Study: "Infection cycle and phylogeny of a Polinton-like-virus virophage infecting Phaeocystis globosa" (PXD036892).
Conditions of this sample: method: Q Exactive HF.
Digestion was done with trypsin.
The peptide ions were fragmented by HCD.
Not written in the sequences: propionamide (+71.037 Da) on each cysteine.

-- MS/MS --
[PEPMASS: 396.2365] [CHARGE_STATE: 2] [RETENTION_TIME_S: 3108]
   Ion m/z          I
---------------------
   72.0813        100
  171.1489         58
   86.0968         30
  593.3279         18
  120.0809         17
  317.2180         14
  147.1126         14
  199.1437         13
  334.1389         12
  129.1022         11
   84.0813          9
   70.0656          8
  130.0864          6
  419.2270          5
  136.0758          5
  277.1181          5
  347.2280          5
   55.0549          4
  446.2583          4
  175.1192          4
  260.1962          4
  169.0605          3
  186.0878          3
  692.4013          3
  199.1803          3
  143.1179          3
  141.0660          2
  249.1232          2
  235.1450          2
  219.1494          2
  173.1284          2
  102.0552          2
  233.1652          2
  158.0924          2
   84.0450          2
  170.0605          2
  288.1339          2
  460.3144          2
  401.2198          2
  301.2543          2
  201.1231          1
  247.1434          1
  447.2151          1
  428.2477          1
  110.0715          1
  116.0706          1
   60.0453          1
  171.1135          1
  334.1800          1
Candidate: VVFEGLK (almost certain)
Modified residues: none
Chemical formula: C38H62N8O10
Precursor mass error: -0.6 ppm
Share of listed intensity explained: 83%
Precursor neutral mass: 790.458 Da
Order not fixed by the main ion series: none
Peak assignments: 72.0813 = imm V | 84.0450 = imm E-H2O | 84.0813 = imm K-NH3 | 86.0968 = imm L/I | 102.0552 = imm E | 120.0809 = imm F | 129.1022 = y1-H2O | 130.0864 = y1-NH3 | 143.1179 = int. GL-CO | 147.1126 = y1 | 171.1135 = int. GL | 171.1489 = a2 | 199.1437 = b2 | 219.1494 = int. VF-CO | 247.1434 = int. VF | 249.1232 = int. FE-CO | 260.1962 = y2 | 277.1181 = int. FE | 317.2180 = y3 | 334.1389 = int. FEG | 428.2477 = y4-H2O | 446.2583 = y4 | 593.3279 = y5 | 692.4013 = y6